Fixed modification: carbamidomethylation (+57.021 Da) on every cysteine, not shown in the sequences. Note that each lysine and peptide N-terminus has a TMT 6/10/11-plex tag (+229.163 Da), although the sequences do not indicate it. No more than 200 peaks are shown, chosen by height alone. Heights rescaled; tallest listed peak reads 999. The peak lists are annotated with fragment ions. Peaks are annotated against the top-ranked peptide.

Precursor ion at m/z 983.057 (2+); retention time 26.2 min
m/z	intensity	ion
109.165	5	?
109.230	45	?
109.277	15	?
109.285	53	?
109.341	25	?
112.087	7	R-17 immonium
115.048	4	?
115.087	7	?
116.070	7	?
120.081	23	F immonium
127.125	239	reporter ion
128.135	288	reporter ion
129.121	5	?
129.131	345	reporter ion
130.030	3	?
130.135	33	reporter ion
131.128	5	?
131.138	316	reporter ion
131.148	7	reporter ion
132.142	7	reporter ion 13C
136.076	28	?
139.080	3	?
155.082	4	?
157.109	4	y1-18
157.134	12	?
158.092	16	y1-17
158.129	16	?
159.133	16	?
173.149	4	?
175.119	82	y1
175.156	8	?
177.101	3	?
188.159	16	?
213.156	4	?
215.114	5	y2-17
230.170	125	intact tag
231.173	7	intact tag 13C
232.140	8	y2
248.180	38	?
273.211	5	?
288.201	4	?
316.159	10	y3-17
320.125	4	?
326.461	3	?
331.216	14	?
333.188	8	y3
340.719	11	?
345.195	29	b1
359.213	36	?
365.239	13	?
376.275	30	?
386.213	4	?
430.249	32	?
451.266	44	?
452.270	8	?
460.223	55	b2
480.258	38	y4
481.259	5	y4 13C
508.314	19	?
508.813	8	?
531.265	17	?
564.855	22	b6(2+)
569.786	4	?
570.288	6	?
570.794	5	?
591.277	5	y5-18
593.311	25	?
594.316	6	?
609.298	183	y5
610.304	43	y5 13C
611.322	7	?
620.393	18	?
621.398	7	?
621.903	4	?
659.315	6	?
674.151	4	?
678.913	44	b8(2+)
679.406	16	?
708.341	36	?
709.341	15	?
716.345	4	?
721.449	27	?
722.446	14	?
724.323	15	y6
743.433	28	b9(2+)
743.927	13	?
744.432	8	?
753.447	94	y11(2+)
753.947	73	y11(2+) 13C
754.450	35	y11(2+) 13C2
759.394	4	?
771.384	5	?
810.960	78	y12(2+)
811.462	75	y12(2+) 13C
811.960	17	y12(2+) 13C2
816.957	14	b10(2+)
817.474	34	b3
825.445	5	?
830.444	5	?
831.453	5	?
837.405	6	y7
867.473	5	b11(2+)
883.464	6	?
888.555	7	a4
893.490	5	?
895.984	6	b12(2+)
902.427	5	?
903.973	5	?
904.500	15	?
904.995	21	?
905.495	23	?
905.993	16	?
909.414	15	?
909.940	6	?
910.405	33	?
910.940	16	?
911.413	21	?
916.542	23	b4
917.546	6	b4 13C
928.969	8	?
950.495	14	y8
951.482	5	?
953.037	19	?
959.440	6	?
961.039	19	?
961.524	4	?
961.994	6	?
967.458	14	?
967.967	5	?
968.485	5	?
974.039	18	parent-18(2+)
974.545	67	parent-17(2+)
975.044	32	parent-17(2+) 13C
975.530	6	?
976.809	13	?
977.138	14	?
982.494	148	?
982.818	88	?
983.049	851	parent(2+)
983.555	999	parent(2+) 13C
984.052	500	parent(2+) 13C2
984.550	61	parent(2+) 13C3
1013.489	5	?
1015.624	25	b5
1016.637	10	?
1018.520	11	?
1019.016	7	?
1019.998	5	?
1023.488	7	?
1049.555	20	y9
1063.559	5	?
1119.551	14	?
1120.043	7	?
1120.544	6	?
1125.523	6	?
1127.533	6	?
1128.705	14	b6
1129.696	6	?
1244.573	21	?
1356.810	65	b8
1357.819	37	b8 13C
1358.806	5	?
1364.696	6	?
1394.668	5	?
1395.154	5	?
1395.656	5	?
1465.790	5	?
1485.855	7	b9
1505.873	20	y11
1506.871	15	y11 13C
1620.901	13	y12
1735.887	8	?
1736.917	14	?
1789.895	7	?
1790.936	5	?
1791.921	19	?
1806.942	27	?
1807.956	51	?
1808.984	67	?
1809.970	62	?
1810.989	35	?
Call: DDKVVIIDEFTGR (prob. 0.99)
Molecular formula: C82[13C]8H147N19[15N]2O27 | Intensity explained: 74% | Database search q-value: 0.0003 | Protein: Protein translocase subunit SecA (secA, A0A5P6NC11) | Protein positions: 317-329 | Measured neutral mass: 1964.099 Da | Order taken from the database: none

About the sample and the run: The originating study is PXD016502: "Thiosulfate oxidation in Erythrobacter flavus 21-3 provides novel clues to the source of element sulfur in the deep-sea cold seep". Origin (species): Qipengyuania flava. Recorded for this sample: strain: 21-3; genome: CP032228; material: cells; genotype: wild type; medium: 2216E marine broth in artificial seawater. Proteins were subjected to digestion with trypsin. The spectra come from Q Exactive Plus, and fragmentation was by HCD.